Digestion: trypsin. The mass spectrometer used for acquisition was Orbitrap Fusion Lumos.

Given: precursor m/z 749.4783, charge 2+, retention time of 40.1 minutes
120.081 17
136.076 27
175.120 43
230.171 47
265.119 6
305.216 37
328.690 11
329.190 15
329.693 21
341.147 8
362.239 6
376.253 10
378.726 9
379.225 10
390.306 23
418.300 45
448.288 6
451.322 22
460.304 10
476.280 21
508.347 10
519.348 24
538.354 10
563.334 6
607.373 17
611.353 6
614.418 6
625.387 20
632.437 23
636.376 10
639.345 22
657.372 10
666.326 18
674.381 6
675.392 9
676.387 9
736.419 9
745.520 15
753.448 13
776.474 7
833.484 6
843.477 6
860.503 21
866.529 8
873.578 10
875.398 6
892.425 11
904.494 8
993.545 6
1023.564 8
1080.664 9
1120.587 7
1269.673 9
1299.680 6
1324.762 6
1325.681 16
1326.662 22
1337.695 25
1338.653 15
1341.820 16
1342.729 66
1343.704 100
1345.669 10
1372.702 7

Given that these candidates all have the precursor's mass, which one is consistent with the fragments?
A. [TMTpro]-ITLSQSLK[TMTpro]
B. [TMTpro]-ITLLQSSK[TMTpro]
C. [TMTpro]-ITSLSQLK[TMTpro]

Answer: B ([TMTpro]-ITLLQSSK[TMTpro]). The counts of b and y ions that match are 6 for A, 11 for B and 4 for C.

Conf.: confident
Peak assignments: whole tag = 305.216, a(1) = 390.306, b(1) = 418.300, y(1) = 451.322, b(2) = 519.348, y(2) = 538.354, y(3)-H2O = 607.373, b(3)-H2O = 614.418, y(3) = 625.387, b(3) = 632.437, y(4)-NH3 = 736.419, b(4) = 745.520, y(4) = 753.448, y(5) = 866.529, b(5) = 873.578, y(7) = 1080.664
Likely interfering peptide: [TMTpro]-GNYPVTGLAFR (2+, m/z 749.92): y(1) = 175.120, b(2) = 476.280, y(5) = 563.334, b(3) = 639.345, y(8) = 860.503, y(9) = 1023.564